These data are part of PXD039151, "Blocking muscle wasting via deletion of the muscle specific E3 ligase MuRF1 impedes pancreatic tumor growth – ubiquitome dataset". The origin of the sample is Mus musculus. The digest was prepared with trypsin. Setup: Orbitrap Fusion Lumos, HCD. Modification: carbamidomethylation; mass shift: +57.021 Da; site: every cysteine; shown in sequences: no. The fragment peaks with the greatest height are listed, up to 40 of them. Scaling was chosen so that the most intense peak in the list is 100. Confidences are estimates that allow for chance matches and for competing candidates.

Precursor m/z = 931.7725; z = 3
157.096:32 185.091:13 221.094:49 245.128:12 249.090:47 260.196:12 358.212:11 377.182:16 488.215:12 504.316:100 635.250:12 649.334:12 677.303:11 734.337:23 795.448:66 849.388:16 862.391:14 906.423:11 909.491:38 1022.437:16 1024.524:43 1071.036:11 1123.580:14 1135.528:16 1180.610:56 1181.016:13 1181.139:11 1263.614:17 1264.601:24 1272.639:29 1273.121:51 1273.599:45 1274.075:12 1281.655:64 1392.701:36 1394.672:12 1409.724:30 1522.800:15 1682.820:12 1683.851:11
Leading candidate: M(ox)TPSGYTLDQCIQTGVDNPGHPFIK with an M+1 precursor
Confidence: fairly confident, 90%
PTMs: oxidation on M1 | Chemical formula: C121H186N32O40S2 | Intensity explained: 67% | Order taken from the database: M1-T2, P3-Q10, P19-H21, P22-F23, I24-K25
Assignments: internal GV (157.096); b2-CH4SO (185.091); a2 (221.094); internal PF (245.128); b2 (249.090); y2 (260.196); internal PFI (358.212); y4 (504.316); b6-H2O (635.250); y7 (795.448); b8-H2O (849.388); y8 (909.491); y9 (1024.524); y10 (1123.580); y11 (1180.610); y23-H2O^2 (1263.614); y12 (1281.655); y13-NH3 (1392.701); y13 (1409.724); y14 (1522.800); y15 (1682.820)